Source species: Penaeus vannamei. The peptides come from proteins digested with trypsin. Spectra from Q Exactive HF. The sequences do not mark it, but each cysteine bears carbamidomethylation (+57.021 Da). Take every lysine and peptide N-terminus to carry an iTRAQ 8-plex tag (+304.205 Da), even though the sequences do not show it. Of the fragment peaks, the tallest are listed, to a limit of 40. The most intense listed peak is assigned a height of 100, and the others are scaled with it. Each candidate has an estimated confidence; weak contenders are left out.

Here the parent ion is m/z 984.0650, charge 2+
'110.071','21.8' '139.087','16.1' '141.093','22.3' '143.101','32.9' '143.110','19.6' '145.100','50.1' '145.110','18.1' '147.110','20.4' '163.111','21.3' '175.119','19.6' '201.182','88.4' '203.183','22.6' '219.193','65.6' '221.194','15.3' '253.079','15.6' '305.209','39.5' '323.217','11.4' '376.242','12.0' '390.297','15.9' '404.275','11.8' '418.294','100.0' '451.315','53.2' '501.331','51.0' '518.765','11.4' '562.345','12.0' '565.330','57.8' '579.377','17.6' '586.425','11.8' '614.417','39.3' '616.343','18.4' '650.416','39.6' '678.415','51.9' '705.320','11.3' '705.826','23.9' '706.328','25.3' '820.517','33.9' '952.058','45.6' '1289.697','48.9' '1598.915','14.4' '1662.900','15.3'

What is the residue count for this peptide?
Number of residues: 12.

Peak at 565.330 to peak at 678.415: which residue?
Measured gap 113.085 versus residue mass 113.084: a match to leucine or isoleucine (L/I).

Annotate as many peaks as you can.
y1 +K = 451.315 | y2 +Q = 579.377 | y3 +A = 650.416 | y5 +GL = 820.517 | y9 = 1289.697 | b1 +L = 418.294 | b2 +M[Oxidation] = 565.330 | b3 +L = 678.415 | y2-NH3 = 562.345 | b2-CH4SO = 501.331 | b3-CH4SO = 614.417 | a1 = 390.297 | prec-CH4SO^2 = 952.058

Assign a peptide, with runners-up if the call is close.
* LM[Oxidation]LPQEDGLAQK (90%)

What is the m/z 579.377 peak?
The ion at m/z 579.377 is y2, corresponding to the last 2 residues (QK), charge 1+.